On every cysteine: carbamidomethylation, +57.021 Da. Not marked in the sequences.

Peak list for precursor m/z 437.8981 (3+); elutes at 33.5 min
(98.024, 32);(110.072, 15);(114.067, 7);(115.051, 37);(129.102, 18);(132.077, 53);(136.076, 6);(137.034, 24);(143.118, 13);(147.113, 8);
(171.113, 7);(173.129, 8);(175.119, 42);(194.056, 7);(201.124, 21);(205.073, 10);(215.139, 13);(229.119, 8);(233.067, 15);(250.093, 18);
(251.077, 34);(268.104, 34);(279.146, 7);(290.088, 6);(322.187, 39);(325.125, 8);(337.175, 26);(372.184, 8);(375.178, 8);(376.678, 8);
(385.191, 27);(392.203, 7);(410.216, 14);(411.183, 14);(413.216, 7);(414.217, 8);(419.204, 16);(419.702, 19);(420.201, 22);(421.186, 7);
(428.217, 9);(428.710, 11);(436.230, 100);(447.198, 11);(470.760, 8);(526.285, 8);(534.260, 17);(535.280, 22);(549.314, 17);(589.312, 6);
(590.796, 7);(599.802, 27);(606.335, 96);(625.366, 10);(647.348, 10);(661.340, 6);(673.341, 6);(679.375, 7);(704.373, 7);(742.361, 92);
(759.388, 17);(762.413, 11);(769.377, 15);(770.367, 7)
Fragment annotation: 175.119 -> y1 +R, 322.187 -> y2 +F, 414.217 -> y6^2, 470.760 -> y7^2 +L, 535.280 -> y8^2 +E, 599.802 -> y9^2 +E, 673.341 -> y5-NH3, 337.175 -> y5-NH3^2, 590.796 -> y9-H2O^2, 215.139 -> a2, 110.072 -> imm H
Peptide matches:
  LEELHPDRFR, 98%
PTMs: none
Calculated monoisotopic mass: 1310.6731 Da
Mass error: -0.5 ppm
Bond coverage: 6 of 9
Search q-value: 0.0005
Organism: Ectocarpus siliculosus
Precursor neutral mass: 1310.672 Da
Order taken from the database: H5-R8

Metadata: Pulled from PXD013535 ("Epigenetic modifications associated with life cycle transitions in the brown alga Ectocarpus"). The analysed material came from Ectocarpus siliculosus. Sample conditions: strain: Ec32; material: histones from isolated nuclei; extract: acid-extracted histones, SDS-PAGE gel band, protease digest. Protein digestion was performed with trypsin. Fragmentation was carried out by HCD, with Q Exactive HF-X as the instrument.